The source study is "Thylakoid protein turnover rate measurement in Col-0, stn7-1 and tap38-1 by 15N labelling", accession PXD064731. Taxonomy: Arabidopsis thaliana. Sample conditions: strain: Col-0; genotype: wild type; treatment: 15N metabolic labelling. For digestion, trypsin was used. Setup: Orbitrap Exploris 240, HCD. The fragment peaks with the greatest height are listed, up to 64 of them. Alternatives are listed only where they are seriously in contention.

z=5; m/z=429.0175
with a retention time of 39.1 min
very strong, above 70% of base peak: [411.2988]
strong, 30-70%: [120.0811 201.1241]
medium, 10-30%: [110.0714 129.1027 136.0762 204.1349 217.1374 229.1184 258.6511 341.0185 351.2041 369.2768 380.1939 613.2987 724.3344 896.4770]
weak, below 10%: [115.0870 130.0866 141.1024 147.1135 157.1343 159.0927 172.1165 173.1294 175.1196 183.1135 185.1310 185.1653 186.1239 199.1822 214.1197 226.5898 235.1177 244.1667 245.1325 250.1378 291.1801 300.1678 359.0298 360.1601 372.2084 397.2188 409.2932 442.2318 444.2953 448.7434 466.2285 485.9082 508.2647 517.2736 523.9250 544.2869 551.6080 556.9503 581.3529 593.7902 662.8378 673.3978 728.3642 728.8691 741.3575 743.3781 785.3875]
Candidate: DLMIVNMGPHHPSMHGVLR
Estimated confidence: very strong, 99%
Mods: none; Theoretical neutral mass: 2140.0492 Da; Cleavages seen: 11 of 18; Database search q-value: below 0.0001; Protein: NAD(P)H-quinone oxidoreductase subunit H, chloroplastic (ndhH, P56753); Position in protein: 9-27; Species: Arabidopsis thaliana; Neutral mass: 2140.051 Da; Residues the ladder does not order: D1-L2, G8-H10, P12-M14, G16-L18
Labelled peaks: 110.0714: immonium H, 175.1196: y1, 201.1241: a2, 229.1184: b2, 291.1801: y5(2+), 360.1601: b3, 442.2318: y12(3+), 444.2953: y4, 448.7434: y8(2+), 485.9082: y13(3+), 508.2647: y9-18(2+), 517.2736: y9(2+), 523.9250: y14(3+), 556.9503: y15(3+), 581.3529: y5, 662.8378: y12(2+), 728.3642: y13(2+), 728.8691: y13(2+) isotope, 785.3875: y14(2+), 896.4770: y8
Likely co-fragmented peptide: GKNPFQFDFGK/3 at m/z 428.88, with 147.1135: y1, 186.1239: b2, 204.1349: y2, 300.1678: b3, 351.2041: y3, 397.2188: b4, 466.2285: y4, 544.2869: b5, 613.2987: y5, 741.3575: y6